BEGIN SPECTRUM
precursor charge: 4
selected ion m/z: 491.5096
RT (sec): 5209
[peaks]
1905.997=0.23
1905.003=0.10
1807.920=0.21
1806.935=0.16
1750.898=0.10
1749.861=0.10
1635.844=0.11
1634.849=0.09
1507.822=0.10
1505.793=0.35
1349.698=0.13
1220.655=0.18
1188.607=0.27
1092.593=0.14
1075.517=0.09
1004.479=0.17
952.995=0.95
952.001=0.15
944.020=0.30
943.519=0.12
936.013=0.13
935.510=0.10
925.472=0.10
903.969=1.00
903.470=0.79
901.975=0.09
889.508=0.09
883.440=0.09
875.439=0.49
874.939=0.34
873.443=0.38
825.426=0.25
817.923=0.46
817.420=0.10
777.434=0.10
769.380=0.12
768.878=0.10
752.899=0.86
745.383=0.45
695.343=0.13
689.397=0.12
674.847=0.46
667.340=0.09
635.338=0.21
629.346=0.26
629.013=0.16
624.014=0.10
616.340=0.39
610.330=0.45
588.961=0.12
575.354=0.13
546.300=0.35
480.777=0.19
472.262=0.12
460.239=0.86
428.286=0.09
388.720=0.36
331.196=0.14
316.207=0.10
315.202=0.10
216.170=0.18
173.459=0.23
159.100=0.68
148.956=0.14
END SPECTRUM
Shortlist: {"VVDEREQMAISGGFIRR": "secure"}
Mods: none; Precursor mass error: -0.6 ppm; Protein match: Synaptosomal-associated protein 25 (Snap25, P60879); Neutral mass: 1962.009 Da
Annotated peaks:
903.969 c16(2+) 13C
752.899 z13(2+)
460.239 c4
903.470 c16(2+)
159.100 z1
875.439 z15(2+) 13C
674.847 z12(2+)
745.383 c6
610.330 z11(2+)
616.340 c5
873.443 c7
388.720 z7(2+)
1505.793 z13+H
546.300 z10(2+)
874.939 z15(2+)
1188.607 c10
825.426 c15(2+)
480.777 z9(2+)
216.170 c2
1220.655 z11+H
1004.479 c8
1092.593 z10+H
331.196 c3
695.343 c13(2+)
1349.698 z12+H
575.354 z4
769.380 c14(2+) 13C
689.397 z6
1635.844 z14+H 13C
817.420 z14(2+)
768.878 c14(2+)
1749.861 z15+H
316.207 z2+H
315.202 z2
777.434 z7+H
889.508 z8
1634.849 z14+H
428.286 z3
1075.517 c9

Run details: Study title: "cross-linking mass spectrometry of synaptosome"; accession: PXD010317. The material is from Mus musculus. Conditions of this sample: run type: fraction series; strain: C57BL/6; material: hippocampus; extract: synaptosome fraction; treatment: DSSO cross-linking; fraction: SCX fraction 19. The proteins were cleaved with trypsin. The peptide ions were fragmented by ETD; the mass spectrometer was LTQ Orbitrap Elite.